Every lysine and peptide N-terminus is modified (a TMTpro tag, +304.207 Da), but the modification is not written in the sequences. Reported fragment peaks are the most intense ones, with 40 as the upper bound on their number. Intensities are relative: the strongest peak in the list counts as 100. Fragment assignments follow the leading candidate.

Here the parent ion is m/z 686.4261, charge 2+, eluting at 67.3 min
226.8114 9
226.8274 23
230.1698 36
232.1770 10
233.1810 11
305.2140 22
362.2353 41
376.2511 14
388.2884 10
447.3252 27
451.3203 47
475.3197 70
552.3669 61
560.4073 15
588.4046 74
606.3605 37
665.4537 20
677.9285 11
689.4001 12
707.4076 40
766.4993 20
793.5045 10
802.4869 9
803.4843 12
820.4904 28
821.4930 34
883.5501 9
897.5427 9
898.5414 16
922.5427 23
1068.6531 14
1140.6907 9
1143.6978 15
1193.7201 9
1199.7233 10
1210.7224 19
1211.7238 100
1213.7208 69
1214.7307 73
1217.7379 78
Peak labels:
* 451.32 = y1 +K
* 552.37 = y2 +T
* 665.45 = y3 +I
* 766.50 = y4 +T
* 897.54 = y5 +M
* 362.24 = b1 +G
* 475.32 = b2 +L
* 606.36 = b3 +M
* 707.41 = b4 +T
* 820.49 = b5 +I
* 689.40 = b4-H2O
* 802.49 = b5-H2O
* 447.33 = a2
* 305.21 = cleaved tag
Best hit: GLMTITK (0.90)
Formula: C49[13C]14H112N10[15N]4O16S
Calculated mass: 1370.8453 Da
Bonds covered: 6 of 6
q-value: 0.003
Source protein: Outer membrane protein beta-barrel domain-containing protein (Bd0486, Q6MQI0)
Residues the ladder does not order: none

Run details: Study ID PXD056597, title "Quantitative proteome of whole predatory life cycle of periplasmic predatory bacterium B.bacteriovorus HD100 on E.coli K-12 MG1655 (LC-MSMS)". Sample: Bdellovibrio bacteriovorus HD100. The sample: strain: HD100 and K-12 MG1655; material: cell pellet; genotype: wild type; medium: Ca/HEPES buffer. Proteolysis: trypsin. Data were collected on Orbitrap Fusion Lumos.